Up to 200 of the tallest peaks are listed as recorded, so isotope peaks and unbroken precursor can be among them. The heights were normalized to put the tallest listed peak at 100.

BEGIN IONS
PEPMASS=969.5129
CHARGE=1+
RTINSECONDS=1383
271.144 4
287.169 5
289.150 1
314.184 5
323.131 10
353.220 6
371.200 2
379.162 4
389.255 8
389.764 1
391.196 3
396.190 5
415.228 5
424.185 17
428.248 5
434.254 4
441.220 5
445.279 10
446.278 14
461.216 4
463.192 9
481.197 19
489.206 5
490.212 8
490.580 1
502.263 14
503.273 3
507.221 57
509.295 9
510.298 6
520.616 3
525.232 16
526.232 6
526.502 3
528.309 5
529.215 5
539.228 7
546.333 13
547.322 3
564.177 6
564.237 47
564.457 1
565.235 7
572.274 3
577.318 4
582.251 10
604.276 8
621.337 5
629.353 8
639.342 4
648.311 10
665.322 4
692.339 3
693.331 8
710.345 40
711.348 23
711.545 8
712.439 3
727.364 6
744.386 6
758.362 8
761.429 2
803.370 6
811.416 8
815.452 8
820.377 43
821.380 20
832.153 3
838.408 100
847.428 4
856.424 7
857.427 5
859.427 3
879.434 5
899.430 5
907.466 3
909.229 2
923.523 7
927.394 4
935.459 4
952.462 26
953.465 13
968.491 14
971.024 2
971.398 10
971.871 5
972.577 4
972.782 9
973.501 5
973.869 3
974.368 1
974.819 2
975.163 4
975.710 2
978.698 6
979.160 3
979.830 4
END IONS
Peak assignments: 445.279 -> y4, 546.333 -> y5, 761.429 -> y7, 323.131 -> b3, 424.185 -> b4, 525.232 -> b5, 582.251 -> b6, 710.345 -> b7, 838.408 -> b8, 428.248 -> y4-17, 528.309 -> y5-18, 629.353 -> y6-18, 744.386 -> y7-17, 507.221 -> b5-18, 564.237 -> b6-18, 692.339 -> b7-18, 693.331 -> b7-17, 820.377 -> b8-18, 396.190 -> a4, 952.462 -> precursor-17, 287.169 -> int TGK, 314.184 -> int GKQ, 415.228 -> int TGKQ, 526.232 -> b5 isotope, 565.235 -> b6-18 isotope, 711.348 -> b7 isotope, 821.380 -> b8-18 isotope, 953.465 -> precursor-17 isotope
Peptide call: (pyro)-QPNTTGKQL - confident
Mods: cyclisation to pyroglutamate on the N-terminus
Chemical formula: C41H68N12O15
Theoretical neutral mass: 968.4927 Da
Mass error: +13.3 ppm
Bonds covered: 7 of 8
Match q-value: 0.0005
Observed mass: 968.506 Da
Stretches of unproven order: Q1-P2

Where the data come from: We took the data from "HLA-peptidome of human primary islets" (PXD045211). Sample source (organism): Homo sapiens. Sample details: material: pancreatic islets; clinical group: non-diabetic donor; treatment: none (untreated); extract: HLA class I-bound peptides (W6/32 immunoprecipitation). No protease was used to prepare these peptides. Instrument = timsTOF SCP.